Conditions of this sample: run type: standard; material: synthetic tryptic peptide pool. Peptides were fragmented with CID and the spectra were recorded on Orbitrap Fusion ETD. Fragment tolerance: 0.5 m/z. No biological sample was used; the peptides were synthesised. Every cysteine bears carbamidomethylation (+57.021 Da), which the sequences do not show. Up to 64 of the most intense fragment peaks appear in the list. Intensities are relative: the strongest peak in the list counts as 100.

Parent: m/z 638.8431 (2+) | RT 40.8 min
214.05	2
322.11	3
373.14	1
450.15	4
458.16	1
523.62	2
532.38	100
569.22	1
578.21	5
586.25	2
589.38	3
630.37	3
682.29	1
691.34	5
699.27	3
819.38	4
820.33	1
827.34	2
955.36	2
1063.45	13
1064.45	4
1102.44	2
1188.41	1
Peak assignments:
ion	m/z
y8²⁺	532.38
y8	1063.45
y4	578.21
y5	691.34
y8 13C	1064.45
y3	450.15
y6	819.38
b6	699.27
y9²⁺	589.38
y2	322.11
b8	955.36
b2	214.05
b7	827.34
b9	1102.44
b5	586.25
b4	458.16
b6-NH3	682.29
y6 13C	820.33
b5-NH3	569.22
Assignment: VNPFQLQQFR
Probability correct: 99%
Competing matches: none found
PTMs: none | Formula: C59H89N17O15 | Theoretical neutral mass: 1275.6724 Da | Explained intensity: 95% | Cleavages seen: 8 of 9 | Observed mass: 1275.672 Da | Order not fixed by the main ion series: P3-F4